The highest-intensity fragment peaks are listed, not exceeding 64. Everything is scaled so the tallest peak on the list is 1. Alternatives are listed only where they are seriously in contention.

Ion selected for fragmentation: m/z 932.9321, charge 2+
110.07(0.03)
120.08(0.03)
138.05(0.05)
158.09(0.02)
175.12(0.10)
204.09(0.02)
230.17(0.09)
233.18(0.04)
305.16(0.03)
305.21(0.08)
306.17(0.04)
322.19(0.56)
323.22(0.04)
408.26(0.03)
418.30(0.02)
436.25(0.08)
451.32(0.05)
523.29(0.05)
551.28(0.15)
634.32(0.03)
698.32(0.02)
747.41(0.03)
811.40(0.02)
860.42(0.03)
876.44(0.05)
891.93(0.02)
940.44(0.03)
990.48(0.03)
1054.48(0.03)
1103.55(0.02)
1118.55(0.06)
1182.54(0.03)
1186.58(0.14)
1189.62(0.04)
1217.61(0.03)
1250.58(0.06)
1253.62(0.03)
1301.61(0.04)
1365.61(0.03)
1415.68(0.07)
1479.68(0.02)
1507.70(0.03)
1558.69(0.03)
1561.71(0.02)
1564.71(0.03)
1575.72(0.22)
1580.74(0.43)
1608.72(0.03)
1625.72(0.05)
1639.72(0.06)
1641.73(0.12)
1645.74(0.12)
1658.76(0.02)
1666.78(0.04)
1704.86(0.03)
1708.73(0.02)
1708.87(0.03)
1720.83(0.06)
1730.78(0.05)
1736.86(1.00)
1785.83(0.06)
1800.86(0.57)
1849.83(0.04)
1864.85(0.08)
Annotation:
175.12,y1+ +R
322.19,y2+ +F
436.25,b1+ +(+304.21)-M
551.28,b2+ +D
698.32,b3+ +M(+15.99)
811.40,b4+ +L
940.44,b5+ +E
1054.48,b6+ +N
1182.54,b7+ +Q
158.09,y1-NH3+
305.16,y2-NH3+
1103.55,y9-CH4SO+
1250.58,y10-CH4SO+
1365.61,y11-CH4SO+
634.32,b3-CH4SO+
747.41,b4-CH4SO+
876.44,b5-CH4SO+
990.48,b6-CH4SO+
1118.55,b7-CH4SO+
1217.61,b8-CH4SO+
1479.68,b10-CH4SO+
408.26,a1+
523.29,a2+
1864.85,p+
120.08,imm F
305.21,whole tag
Likeliest peptide: (+304.21)-MDM(+15.99)LENQVM(+15.99)DFR [99%]
Molecular formula: C71[13C]7H126N18[15N]2O26S3
Error: +0.4 ppm
Intensity explained: 31%
Backbone bonds with an ion: 9 of 11
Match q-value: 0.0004
Protein: Glutathione S-transferase (LOC103068242, A0A9F2QBV2)
Location: 95-106
Observed mass: 1863.850 Da

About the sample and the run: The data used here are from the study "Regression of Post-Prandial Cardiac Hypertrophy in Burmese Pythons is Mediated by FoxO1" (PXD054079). Material from Python bivittatus was analysed. Digestion of the proteins employed trypsin. The instrument was Q Exactive HF-X. Fragment m/z values are singly charged equivalents where a charge could be assigned, and as recorded otherwise.